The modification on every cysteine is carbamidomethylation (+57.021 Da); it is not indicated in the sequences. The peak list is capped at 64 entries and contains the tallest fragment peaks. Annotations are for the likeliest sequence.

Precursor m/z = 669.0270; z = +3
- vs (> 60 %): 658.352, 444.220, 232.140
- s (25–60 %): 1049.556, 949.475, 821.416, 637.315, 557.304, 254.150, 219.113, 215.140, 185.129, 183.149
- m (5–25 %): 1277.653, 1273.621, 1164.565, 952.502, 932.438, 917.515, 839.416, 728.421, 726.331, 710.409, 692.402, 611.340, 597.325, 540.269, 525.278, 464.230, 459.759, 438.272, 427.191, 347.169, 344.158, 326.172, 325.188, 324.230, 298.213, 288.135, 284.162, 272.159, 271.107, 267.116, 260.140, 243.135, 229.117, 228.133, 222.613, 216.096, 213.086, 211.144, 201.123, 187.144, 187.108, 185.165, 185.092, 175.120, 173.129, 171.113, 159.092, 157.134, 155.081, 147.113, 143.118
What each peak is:
| m/z | ion |
|---|---|
| 175.120 | y1+ +R |
| 232.140 | y2+ +G |
| 347.169 | y3+ +D |
| 444.220 | y4+ +P |
| 222.613 | y4++ |
| 557.304 | y5+ +L |
| 658.352 | y6+ +T |
| 821.416 | y7+ +Y |
| 949.475 | y8+ +Q |
| 1164.565 | y10+ +SQ |
| 1277.653 | y11+ +L |
| 185.129 | b2+ +LA |
| 298.213 | b3+ +L |
| 728.421 | b7+ |
| 427.191 | y4-NH3+ |
| 611.340 | b6-H2O+ |
| 710.409 | b7-H2O+ |
| 157.134 | a2+ |
| 173.129 | TV-CO internal |
| 183.149 | LP-CO internal |
| 185.092 | PD-CO internal |
| 187.144 | TL-CO internal |
| 201.123 | TV internal |
| 211.144 | LP internal |
| 213.086 | PD internal |
| 215.140 | TL internal |
| 243.135 | LE internal |
| 326.172 | LPD internal |
| 344.158 | SQQ internal |
Candidates: {"LALETTVLSQQYTLPDGR": "99%"}
Formula: C88H145N23O30
Calculated monoisotopic mass: 2004.0528 Da
Error: +3.2 ppm
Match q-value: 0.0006
Organism: Caenorhabditis elegans
Measured neutral mass: 2004.059 Da
Apparently also in the isolation window: WTPLLFDTTDK, 2+, precursor 668.84. Ions: y1+ 147.113, b2+ 288.135, y6+ 726.331, y7+ 839.416, y8+ 952.502, y9+ 1049.556

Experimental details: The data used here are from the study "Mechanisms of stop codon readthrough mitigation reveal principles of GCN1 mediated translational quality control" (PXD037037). Organisms in this study: Caenorhabditis elegans and Homo sapiens. Digestion of the proteins employed trypsin. The measurements used Q Exactive HF as the mass spectrometer and HCD for fragmentation.